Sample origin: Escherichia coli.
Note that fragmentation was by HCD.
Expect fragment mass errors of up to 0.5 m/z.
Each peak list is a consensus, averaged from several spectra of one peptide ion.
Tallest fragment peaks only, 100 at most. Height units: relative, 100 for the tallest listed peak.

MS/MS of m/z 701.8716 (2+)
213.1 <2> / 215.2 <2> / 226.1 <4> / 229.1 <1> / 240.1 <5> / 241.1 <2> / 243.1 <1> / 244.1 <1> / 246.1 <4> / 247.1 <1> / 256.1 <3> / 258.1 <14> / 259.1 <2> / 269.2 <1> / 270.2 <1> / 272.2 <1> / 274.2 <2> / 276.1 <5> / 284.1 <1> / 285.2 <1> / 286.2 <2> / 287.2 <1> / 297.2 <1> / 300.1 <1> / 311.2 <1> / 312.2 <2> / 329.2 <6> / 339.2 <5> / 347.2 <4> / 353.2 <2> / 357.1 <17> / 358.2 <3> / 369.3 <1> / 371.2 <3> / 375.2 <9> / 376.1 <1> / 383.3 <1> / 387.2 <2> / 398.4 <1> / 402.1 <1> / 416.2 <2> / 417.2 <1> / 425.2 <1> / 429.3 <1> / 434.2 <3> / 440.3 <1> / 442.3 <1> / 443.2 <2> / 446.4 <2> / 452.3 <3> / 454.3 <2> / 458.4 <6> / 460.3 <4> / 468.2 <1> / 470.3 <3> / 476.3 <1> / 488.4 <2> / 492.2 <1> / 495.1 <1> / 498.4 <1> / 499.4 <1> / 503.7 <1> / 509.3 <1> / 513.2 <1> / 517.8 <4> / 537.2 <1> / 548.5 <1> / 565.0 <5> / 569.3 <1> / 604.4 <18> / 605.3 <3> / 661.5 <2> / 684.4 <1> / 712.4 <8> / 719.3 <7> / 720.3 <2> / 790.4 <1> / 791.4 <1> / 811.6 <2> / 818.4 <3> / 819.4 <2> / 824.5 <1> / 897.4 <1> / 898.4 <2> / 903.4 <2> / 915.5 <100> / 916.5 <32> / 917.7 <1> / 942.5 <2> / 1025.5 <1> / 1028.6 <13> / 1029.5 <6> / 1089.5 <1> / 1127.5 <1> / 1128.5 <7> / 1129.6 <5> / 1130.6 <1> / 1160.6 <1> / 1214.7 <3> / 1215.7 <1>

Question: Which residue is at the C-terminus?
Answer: Arginine, i.e. R.

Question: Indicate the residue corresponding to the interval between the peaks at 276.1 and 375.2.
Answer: The separation is 99.1, consistent with valine (V) at residue mass 99.1.

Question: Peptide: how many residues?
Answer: 13 residues in total.

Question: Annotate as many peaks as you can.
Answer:
274.2: y2
434.2: y3
604.4: y5
719.3: y6
818.4: y7
915.5: y8
458.4: y8²⁺
1028.6: y9
1214.7: y11
276.1: b3
375.2: b4
488.4: b5
1129.6: b11
256.1: y2-H2O
898.4: y8-NH3
258.1: b3-H2O
357.1: b4-H2O
470.3: b5-H2O
347.2: a4
460.3: a5
376.1: b4 M+1
605.3: y5 M+1
720.3: y6 M+1
819.4: y7 M+1
916.5: y8 M+1
1029.5: y9 M+1
1130.6: b11 M+1
1215.7: y11 M+1

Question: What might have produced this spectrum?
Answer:
* TSSVIPVDGLC[+57.0215]VR, secure

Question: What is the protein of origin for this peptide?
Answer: Aspartate-semialdehyde dehydrogenase (asd, P0A9Q9), residues 255 to 267.

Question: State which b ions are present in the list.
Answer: b3, b4, b5 and b11.